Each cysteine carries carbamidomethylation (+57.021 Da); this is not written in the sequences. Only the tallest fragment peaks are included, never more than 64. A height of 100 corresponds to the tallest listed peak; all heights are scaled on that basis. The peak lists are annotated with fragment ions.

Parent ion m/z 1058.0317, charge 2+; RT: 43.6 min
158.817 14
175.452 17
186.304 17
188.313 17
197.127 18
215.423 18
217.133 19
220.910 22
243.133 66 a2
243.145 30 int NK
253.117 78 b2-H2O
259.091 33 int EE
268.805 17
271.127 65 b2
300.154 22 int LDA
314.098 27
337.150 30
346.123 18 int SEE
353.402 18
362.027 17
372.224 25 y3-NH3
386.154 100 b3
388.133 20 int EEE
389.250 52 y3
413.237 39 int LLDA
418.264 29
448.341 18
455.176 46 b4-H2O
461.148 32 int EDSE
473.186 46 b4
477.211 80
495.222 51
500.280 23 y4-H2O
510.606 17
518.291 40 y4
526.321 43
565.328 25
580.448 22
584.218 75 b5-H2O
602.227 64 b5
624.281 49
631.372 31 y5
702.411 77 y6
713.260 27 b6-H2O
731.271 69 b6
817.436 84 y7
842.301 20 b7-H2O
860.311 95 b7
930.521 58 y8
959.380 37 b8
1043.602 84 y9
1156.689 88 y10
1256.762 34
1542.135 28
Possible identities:
* (+42.01)-VEDSEEEVILLDAIENKK (90%)
Molecular formula: C91H151N21O36
Monoisotopic mass: 2114.0631 Da
Explained intensity: 70%
Bonds covered: 14 of 17
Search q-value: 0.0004
From protein: oxoglutarate dehydrogenase (succinyl-transferring) (kgd, A5FKI2)
Taxon: Flavobacterium johnsoniae
Precursor neutral mass: 2114.049 Da

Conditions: The sample derives from Flavobacterium johnsoniae UW101. The sample: strain: UW101; material: soluble fraction; extract: SDS-PAGE gel bands, trypsin digest. Proteolysis: trypsin. Instrument = Orbitrap Fusion Lumos.